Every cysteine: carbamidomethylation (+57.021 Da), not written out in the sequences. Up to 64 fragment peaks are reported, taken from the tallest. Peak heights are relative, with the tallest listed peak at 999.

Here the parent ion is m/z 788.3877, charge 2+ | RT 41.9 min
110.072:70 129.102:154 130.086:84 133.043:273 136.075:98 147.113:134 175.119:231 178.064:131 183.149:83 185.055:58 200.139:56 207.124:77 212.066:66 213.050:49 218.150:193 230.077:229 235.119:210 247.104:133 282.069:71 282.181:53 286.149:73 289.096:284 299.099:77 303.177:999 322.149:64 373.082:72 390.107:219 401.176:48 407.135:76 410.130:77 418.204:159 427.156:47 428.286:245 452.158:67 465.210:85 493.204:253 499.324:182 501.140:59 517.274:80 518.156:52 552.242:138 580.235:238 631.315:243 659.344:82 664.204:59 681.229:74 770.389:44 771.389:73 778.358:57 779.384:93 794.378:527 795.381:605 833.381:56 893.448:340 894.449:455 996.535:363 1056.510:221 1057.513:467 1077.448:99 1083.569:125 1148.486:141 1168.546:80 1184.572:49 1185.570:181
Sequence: (fo)-ETPHSPGVEDAPIAK
Estimated probability: 0.65
Other possibilities: ET(fo)PHSPGVEDAPIAK 0.15
The fragments leave the site open.
Observed mass: 1574.761 Da
Peak annotations, taking the likeliest candidate: 147.113 (y1); 218.150 (y2); 428.286 (y4); 499.324 (y5); 996.535 (y10); 1083.569 (y11); 659.344 (y13 2+); 493.204 (b4); 580.235 (b5); 833.381 (b8); 1077.448 (b10); 1148.486 (b11); 129.102 (y1-H2O); 130.086 (y1-NH3); 200.139 (y2-H2O); 465.210 (a4); 552.242 (a5); 779.384 (prec-H2O 2+); 282.181 (API internal); 322.149 (PHS internal); 110.072 (imm(H))

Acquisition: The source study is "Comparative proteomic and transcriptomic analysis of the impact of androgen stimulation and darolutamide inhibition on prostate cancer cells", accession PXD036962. The sample originates from Homo sapiens. Recorded for this sample: strain: VCaP; material: prostate cancer cell line. Proteins were digested with trypsin. The instrument in this experiment was Q Exactive Plus; ions were fragmented by HCD.